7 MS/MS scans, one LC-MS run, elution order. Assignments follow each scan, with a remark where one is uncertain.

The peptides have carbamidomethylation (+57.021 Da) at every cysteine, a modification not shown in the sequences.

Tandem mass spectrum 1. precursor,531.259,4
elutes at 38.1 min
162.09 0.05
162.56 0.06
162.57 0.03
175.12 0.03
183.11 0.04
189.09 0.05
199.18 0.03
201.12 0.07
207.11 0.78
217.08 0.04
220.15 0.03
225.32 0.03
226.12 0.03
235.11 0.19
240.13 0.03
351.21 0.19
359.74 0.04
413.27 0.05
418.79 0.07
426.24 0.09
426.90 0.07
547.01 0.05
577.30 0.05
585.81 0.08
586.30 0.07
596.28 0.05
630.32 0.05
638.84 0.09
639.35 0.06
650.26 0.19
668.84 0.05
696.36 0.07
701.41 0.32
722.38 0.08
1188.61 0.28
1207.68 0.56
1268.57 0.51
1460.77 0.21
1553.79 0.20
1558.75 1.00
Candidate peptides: {"SFLSEPSS(ph)PGHSKPPKGFR": "fair"}
Precursor neutral mass: 2121.007 Da
Peak identities:
162.09 0.05 n/a
162.56 0.06 n/a
162.57 0.03 n/a
175.12 0.03 y1+
183.11 0.04 int(LS-H2O)
189.09 0.05 int(SE-CO)
199.18 0.03 n/a
201.12 0.07 int(LS)
207.11 0.78 a2+
217.08 0.04 int(SE)
220.15 0.03 n/a
225.32 0.03 n/a
226.12 0.03 n/a
235.11 0.19 b2+
240.13 0.03 n/a
351.21 0.19 y6++
359.74 0.04 n/a
413.27 0.05 n/a
418.79 0.07 n/a
426.24 0.09 n/a
426.90 0.07 n/a
547.01 0.05 n/a
577.30 0.05 n/a
585.81 0.08 n/a
586.30 0.07 n/a
596.28 0.05 n/a
630.32 0.05 n/a
638.84 0.09 y12-H3PO4++
639.35 0.06 n/a
650.26 0.19 n/a
668.84 0.05 n/a
696.36 0.07 n/a
701.41 0.32 y6+
722.38 0.08 n/a
1188.61 0.28 n/a
1207.68 0.56 y11+
1268.57 0.51 n/a
1460.77 0.21 y14-H3PO4+
1553.79 0.20 n/a
1558.75 1.00 y14+

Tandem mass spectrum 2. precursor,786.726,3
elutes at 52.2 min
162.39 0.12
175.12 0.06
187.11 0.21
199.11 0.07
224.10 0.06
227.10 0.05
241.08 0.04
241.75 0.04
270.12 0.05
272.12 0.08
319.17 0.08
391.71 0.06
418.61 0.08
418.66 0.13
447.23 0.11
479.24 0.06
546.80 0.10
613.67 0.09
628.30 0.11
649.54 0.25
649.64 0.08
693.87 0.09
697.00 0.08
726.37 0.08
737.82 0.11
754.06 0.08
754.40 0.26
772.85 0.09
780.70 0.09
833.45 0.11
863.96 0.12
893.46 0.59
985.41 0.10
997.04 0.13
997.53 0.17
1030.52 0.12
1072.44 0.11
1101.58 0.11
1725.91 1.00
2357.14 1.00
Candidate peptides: {"TPS(ph)PGLPELKVEHPAGEVHQR": "good", "T(ph)PSPGLPELKVEHPAGEVHQR": "speculative"}
The fragments leave the site open.
PTMs: phosphorylation on S3 | Theoretical neutral mass: 2357.1529 Da | Share of listed intensity explained: 35% | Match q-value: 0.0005 | Precursor neutral mass: 2357.156 Da
Peak identities for the first candidate:
162.39 0.12 n/a
175.12 0.06 y1+
187.11 0.21 n/a
199.11 0.07 b2+
224.10 0.06 n/a
227.10 0.05 n/a
241.08 0.04 n/a
241.75 0.04 n/a
270.12 0.05 n/a
272.12 0.08 n/a
319.17 0.08 n/a
391.71 0.06 n/a
418.61 0.08 n/a
418.66 0.13 n/a
447.23 0.11 y8++
479.24 0.06 n/a
546.80 0.10 n/a
613.67 0.09 n/a
628.30 0.11 n/a
649.54 0.25 n/a
649.64 0.08 n/a
693.87 0.09 y12++
697.00 0.08 n/a
726.37 0.08 n/a
737.82 0.11 n/a
754.06 0.08 p-H3PO4+++
754.40 0.26 n/a
772.85 0.09 n/a
780.70 0.09 n/a
833.45 0.11 n/a
863.96 0.12 n/a
893.46 0.59 y8+
985.41 0.10 n/a
997.04 0.13 y18++
997.53 0.17 n/a
1030.52 0.12 y9+
1072.44 0.11 n/a
1101.58 0.11 n/a
1725.91 1.00 y15+
2357.14 1.00 n/a

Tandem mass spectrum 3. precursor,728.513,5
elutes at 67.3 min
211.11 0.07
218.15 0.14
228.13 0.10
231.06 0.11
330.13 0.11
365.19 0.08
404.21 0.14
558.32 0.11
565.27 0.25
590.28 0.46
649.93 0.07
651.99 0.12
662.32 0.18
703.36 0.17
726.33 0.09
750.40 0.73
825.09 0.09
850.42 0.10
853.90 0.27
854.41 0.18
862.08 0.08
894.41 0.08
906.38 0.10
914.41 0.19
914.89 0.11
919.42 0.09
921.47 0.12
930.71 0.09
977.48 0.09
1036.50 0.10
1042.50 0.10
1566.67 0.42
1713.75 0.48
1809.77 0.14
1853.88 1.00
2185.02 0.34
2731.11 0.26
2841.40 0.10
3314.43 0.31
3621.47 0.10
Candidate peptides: {"VQHEAPLS(ph)SKEHDDGTNFDYDHDAFLGEGEAK": "tentative", "VQHEAPLSS(ph)KEHDDGTNFDYDHDAFLGEGEAK": "speculative", "VQHEAPLSSKEHDDGT(ph)NFDYDHDAFLGEGEAK": "speculative"}
The fragments leave the site open.
Precursor neutral mass: 3637.529 Da
Peak identities for the first candidate:
211.11 0.07 b2-NH3+
218.15 0.14 y2+
228.13 0.10 b2+
231.06 0.11 int(DD)
330.13 0.11 n/a
365.19 0.08 b3+
404.21 0.14 y4+
558.32 0.11 n/a
565.27 0.25 b5+
590.28 0.46 y6+
649.93 0.07 n/a
651.99 0.12 n/a
662.32 0.18 b6+
703.36 0.17 y7+
726.33 0.09 y13++
750.40 0.73 n/a
825.09 0.09 n/a
850.42 0.10 y8+
853.90 0.27 n/a
854.41 0.18 n/a
862.08 0.08 n/a
894.41 0.08 n/a
906.38 0.10 b16++
914.41 0.19 y16++
914.89 0.11 n/a
919.42 0.09 n/a
921.47 0.12 y9+
930.71 0.09 n/a
977.48 0.09 n/a
1036.50 0.10 y10+
1042.50 0.10 n/a
1566.67 0.42 y14+
1713.75 0.48 y15+
1809.77 0.14 y16-H2O+
1853.88 1.00 n/a
2185.02 0.34 n/a
2731.11 0.26 n/a
2841.40 0.10 n/a
3314.43 0.31 n/a
3621.47 0.10 n/a

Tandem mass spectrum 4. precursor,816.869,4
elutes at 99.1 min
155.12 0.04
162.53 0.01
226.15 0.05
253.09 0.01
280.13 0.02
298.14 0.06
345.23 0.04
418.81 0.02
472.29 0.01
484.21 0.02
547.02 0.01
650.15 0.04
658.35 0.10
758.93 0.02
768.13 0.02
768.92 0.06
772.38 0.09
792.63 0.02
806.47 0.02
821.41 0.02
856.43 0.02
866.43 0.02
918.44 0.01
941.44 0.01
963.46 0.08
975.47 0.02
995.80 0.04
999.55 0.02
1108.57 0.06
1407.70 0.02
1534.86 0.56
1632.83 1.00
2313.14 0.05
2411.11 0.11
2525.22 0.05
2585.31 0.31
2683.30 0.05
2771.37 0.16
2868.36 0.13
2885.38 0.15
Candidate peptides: {"S(ph)IDGESALGDTLDRLS(ph)QHTSSEPVHSLPR": "speculative", "S(ph)IDGESALGDTLDRLSQHT(ph)SSEPVHSLPR": "speculative"}
The fragments leave the site open.
Precursor neutral mass: 3263.447 Da
Peak identities for the first candidate:
155.12 0.04 n/a
162.53 0.01 n/a
226.15 0.05 n/a
253.09 0.01 a2+
280.13 0.02 n/a
298.14 0.06 b3-H3PO4+
345.23 0.04 n/a
418.81 0.02 n/a
472.29 0.01 y4+
484.21 0.02 b5-H3PO4+
547.02 0.01 n/a
650.15 0.04 n/a
658.35 0.10 n/a
758.93 0.02 n/a
768.13 0.02 n/a
768.92 0.06 n/a
772.38 0.09 y14-H3PO4++
792.63 0.02 n/a
806.47 0.02 n/a
821.41 0.02 n/a
856.43 0.02 n/a
866.43 0.02 n/a
918.44 0.01 n/a
941.44 0.01 n/a
963.46 0.08 n/a
975.47 0.02 n/a
995.80 0.04 n/a
999.55 0.02 n/a
1108.57 0.06 y10+
1407.70 0.02 n/a
1534.86 0.56 n/a
1632.83 1.00 n/a
2313.14 0.05 n/a
2411.11 0.11 n/a
2525.22 0.05 y22+
2585.31 0.31 y24-H3PO4+
2683.30 0.05 y24+
2771.37 0.16 y26-H3PO4+
2868.36 0.13 n/a
2885.38 0.15 n/a

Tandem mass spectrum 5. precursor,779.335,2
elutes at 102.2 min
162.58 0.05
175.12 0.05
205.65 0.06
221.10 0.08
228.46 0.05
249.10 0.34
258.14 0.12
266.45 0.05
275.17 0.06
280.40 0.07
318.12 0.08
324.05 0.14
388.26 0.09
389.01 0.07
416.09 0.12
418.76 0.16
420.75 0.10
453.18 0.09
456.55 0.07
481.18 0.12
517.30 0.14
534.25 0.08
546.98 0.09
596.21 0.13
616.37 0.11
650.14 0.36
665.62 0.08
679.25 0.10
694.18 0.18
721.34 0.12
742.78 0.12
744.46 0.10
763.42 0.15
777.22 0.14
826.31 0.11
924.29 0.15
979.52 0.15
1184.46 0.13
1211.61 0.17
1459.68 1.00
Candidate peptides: {"(pyro)-QHS(ph)YDTFVELQK": "firm"}
PTMs: cyclisation to pyroglutamate on the N-terminus and phosphorylation on S3 | Theoretical neutral mass: 1556.6548 Da | Share of listed intensity explained: 39% | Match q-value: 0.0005 | Precursor neutral mass: 1556.655 Da
Peak identities:
162.58 0.05 n/a
175.12 0.05 n/a
205.65 0.06 n/a
221.10 0.08 a2+
228.46 0.05 n/a
249.10 0.34 b2+
258.14 0.12 y2-NH3+
266.45 0.05 n/a
275.17 0.06 y2+
280.40 0.07 n/a
318.12 0.08 b3-H3PO4+
324.05 0.14 n/a
388.26 0.09 y3+
389.01 0.07 n/a
416.09 0.12 b3+
418.76 0.16 n/a
420.75 0.10 n/a
453.18 0.09 n/a
456.55 0.07 n/a
481.18 0.12 b4-H3PO4+
517.30 0.14 y4+
534.25 0.08 n/a
546.98 0.09 n/a
596.21 0.13 b5-H3PO4+
616.37 0.11 y5+
650.14 0.36 n/a
665.62 0.08 n/a
679.25 0.10 n/a
694.18 0.18 b5+
721.34 0.12 n/a
742.78 0.12 n/a
744.46 0.10 n/a
763.42 0.15 n/a
777.22 0.14 b6-H2O+
826.31 0.11 n/a
924.29 0.15 b7-H2O+
979.52 0.15 y8+
1184.46 0.13 n/a
1211.61 0.17 y10-H3PO4+
1459.68 1.00 n/a

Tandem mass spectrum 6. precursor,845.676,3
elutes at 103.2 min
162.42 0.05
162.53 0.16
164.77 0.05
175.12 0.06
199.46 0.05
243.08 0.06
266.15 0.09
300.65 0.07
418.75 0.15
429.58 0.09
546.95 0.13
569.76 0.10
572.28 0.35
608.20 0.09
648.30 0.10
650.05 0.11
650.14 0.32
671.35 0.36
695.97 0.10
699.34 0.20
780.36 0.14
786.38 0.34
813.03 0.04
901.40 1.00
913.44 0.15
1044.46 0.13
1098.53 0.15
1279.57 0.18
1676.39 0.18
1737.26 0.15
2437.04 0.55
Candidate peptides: {"RKS(ph)IDDSEMES(ph)PVDDVFYSR": "tentative", "RKSIDDS(ph)EMES(ph)PVDDVFYSR": "tentative"}
The fragments leave the site open.
Precursor neutral mass: 2534.006 Da
Peak identities for the first candidate:
162.42 0.05 n/a
162.53 0.16 n/a
164.77 0.05 n/a
175.12 0.06 y1+
199.46 0.05 n/a
243.08 0.06 n/a
266.15 0.09 n/a
300.65 0.07 n/a
418.75 0.15 n/a
429.58 0.09 n/a
546.95 0.13 n/a
569.76 0.10 n/a
572.28 0.35 y4+
608.20 0.09 n/a
648.30 0.10 y11-H3PO4++
650.05 0.11 n/a
650.14 0.32 n/a
671.35 0.36 y5+
695.97 0.10 n/a
699.34 0.20 n/a
780.36 0.14 n/a
786.38 0.34 y6+
813.03 0.04 p-H3PO4+++
901.40 1.00 y7+
913.44 0.15 b8-H3PO4+
1044.46 0.13 b9-H3PO4+
1098.53 0.15 n/a
1279.57 0.18 n/a
1676.39 0.18 n/a
1737.26 0.15 n/a
2437.04 0.55 n/a

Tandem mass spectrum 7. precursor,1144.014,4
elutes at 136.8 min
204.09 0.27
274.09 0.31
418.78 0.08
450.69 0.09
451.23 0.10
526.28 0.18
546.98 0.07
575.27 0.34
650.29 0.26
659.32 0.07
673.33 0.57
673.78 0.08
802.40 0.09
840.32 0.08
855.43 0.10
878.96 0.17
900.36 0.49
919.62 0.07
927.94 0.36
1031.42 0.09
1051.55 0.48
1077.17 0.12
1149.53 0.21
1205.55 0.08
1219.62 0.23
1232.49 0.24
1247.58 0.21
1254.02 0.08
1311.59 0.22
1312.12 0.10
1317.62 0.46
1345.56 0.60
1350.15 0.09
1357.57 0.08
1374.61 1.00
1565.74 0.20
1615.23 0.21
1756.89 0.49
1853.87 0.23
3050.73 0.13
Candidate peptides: {"RLSDS(ph)NFMSNLPNGYMSDLQRPDPPQQSPAPVLS(ph)PGSQER": "tentative", "RLS(ph)DSNFMSNLPNGYMSDLQRPDPPQQSPAPVLS(ph)PGSQER": "tentative"}
The fragments leave the site open.
Precursor neutral mass: 4572.027 Da
Peak identities for the first candidate:
204.09 0.27 n/a
274.09 0.31 n/a
418.78 0.08 n/a
450.69 0.09 b7++
451.23 0.10 int(PPQQ)
526.28 0.18 y10-H3PO4++
546.98 0.07 n/a
575.27 0.34 y10++
650.29 0.26 n/a
659.32 0.07 y12++
673.33 0.57 y6+
673.78 0.08 n/a
802.40 0.09 b7-H3PO4+
840.32 0.08 y7+
855.43 0.10 y8-H3PO4+
878.96 0.17 y17-H3PO4++
900.36 0.49 b7+
919.62 0.07 n/a
927.94 0.36 y17++
1031.42 0.09 b8+
1051.55 0.48 y10-H3PO4+
1077.17 0.12 n/a
1149.53 0.21 y10+
1205.55 0.08 n/a
1219.62 0.23 y12-H3PO4+
1232.49 0.24 b10+
1247.58 0.21 b11-H3PO4+
1254.02 0.08 b21++
1311.59 0.22 n/a
1312.12 0.10 n/a
1317.62 0.46 y12+
1345.56 0.60 b11+
1350.15 0.09 y25-H3PO4++
1357.57 0.08 n/a
1374.61 1.00 n/a
1565.74 0.20 y29-H3PO4++
1615.23 0.21 n/a
1756.89 0.49 y17-H3PO4+
1853.87 0.23 n/a
3050.73 0.13 n/a

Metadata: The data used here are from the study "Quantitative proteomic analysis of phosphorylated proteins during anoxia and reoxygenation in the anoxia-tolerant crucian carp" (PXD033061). The sample analysed here came from Carassius carassius. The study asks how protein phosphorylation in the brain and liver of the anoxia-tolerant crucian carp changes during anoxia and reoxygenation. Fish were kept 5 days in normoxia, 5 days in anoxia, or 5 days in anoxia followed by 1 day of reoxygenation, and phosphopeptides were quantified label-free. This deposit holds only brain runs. Sample conditions: material: brain; extract: phosphopeptides (TiO2 enrichment). The sample was digested using trypsin. Run on Q Exactive.